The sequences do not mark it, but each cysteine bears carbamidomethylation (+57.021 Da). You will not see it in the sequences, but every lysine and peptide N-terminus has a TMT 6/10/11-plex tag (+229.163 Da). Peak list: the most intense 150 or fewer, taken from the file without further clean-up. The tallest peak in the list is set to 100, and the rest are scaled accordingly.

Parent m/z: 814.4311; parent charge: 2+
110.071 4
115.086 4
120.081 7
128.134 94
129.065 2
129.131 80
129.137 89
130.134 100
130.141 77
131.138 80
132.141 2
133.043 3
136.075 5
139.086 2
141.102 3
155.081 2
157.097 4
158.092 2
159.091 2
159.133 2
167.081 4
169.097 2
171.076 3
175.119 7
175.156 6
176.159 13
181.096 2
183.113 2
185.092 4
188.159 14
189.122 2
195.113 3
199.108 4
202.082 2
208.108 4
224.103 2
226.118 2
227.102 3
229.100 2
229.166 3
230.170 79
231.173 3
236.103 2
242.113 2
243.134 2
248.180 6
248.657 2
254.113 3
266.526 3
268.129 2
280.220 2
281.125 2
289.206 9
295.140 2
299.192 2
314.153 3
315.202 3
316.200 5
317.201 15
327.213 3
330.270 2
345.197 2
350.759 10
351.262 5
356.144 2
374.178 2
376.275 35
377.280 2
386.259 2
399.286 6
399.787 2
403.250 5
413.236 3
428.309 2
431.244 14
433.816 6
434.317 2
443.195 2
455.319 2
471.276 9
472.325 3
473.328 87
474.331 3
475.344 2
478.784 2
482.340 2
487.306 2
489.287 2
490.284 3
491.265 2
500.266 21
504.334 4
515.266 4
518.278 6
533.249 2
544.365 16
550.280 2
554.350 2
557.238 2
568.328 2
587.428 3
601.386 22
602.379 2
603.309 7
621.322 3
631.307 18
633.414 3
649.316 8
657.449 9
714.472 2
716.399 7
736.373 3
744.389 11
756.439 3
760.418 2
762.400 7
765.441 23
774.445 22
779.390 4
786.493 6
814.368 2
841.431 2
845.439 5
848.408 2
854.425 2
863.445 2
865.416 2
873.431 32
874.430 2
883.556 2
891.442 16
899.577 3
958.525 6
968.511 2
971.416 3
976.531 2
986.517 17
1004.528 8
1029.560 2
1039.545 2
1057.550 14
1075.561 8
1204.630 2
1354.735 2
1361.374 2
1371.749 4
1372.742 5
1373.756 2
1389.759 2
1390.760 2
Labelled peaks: 376.275: y1 +K; 473.328: y2 +P; 544.365: y3 +A; 657.449: y4 +L; 786.493: y5 +E; 899.577: y6 +L; 317.201: b1 +S; 431.244: b2 +N; 971.416: b6; 455.319: y2-H2O; 413.236: b2-H2O; 500.266: b3-H3PO4; 631.307: b4-H3PO4; 744.389: b5-H3PO4; 873.431: b6-H3PO4; 986.517: b7-H3PO4; 1057.550: b8-H3PO4; 289.206: a1; 403.250: a2; 765.441: prec-H3PO4 2+; 141.102: int(AP-CO); 169.097: int(AP); 243.134: int(LE); 230.170: whole tag; 128.134: reporter ion; 129.131: reporter ion; 129.137: reporter ion; 130.134: reporter ion; 130.141: reporter ion; 131.138: reporter ion; 132.141: reporter ion isotope; 231.173: whole tag isotope; 377.280: y1 isotope; 474.331: y2 isotope; 874.430: b6-H3PO4 isotope
Best match: SNS(+79.97)MLELAPK (almost certain)
PTMs: phosphorylation on S3
Chemical formula: C62[13C]8H121N14[15N]2O23PS
Calculated mass: 1626.8458 Da
Precursor mass error: +1.1 ppm
Bond coverage: 8 of 9
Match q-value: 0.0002
Measured neutral mass: 1626.848 Da
Stretches of unproven order: S3-M4

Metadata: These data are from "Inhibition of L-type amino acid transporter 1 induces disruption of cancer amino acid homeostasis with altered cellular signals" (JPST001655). The sample originates from Homo sapiens. Sample details: material: biliary tract cancer cells; strain: KKU-213; time: 30 min; extract: Fe(III)-IMAC phosphopeptide enrichment. Protease for the digest: trypsin. The mass spectrometer was Q Exactive.